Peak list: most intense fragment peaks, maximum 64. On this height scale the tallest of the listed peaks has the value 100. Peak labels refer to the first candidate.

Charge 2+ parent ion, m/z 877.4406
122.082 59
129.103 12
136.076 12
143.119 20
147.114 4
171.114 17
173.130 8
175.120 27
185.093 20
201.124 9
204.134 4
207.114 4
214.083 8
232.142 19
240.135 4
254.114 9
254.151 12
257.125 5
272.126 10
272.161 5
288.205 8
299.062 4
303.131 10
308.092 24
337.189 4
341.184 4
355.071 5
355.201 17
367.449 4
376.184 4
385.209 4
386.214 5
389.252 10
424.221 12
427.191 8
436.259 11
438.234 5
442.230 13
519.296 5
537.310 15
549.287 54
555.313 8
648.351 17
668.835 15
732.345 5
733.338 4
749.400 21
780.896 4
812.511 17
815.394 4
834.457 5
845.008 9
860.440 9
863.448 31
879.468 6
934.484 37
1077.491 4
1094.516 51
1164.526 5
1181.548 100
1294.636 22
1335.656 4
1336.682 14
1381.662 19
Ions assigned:
- a2, 143.119
- b2, 171.114
- internal VT-CO, 173.130
- y1, 175.120
- internal VT, 201.124
- b3-H2O, 254.151
- b3, 272.161
- y2, 288.205
- b4-H2O, 355.201
- y3, 389.252
- b5-H2O, 442.230
- y4, 549.287
- b6-H2O, 555.313
- y5, 648.351
- y13-NH3++, 733.338
- y6, 749.400
- y7, 863.448
- y8, 934.484
- y9-NH3, 1077.491
- y9, 1094.516
- y10-NH3, 1164.526
- y10, 1181.548
- y11, 1294.636
- y12, 1381.662
Sequence: AVTTSLSC(cam)ANTVC(cam)TLR, confident, 99%
PTMs: carbamidomethylation on C8 and carbamidomethylation on C13; Elemental formula: C70H124N22O26S2; Calculated mass: 1752.8499 Da; Error: +9.6 ppm; Bonds covered: 14 of 15; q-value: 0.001; Source protein: Ricinusin, putative (IscW_ISCW023901, B7QMQ5); Protein positions: 65-80; Specificity: one end was not made by the enzyme; Order taken from the database: A1-V2

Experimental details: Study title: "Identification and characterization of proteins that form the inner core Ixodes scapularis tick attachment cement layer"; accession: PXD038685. Species listed for the study: Ixodes scapularis and Oryctolagus cuniculus. The sample: extract: urea protein extract, trypsin digest. Enzyme used for proteolysis: trypsin. MS/MS acquired on Q Exactive HF.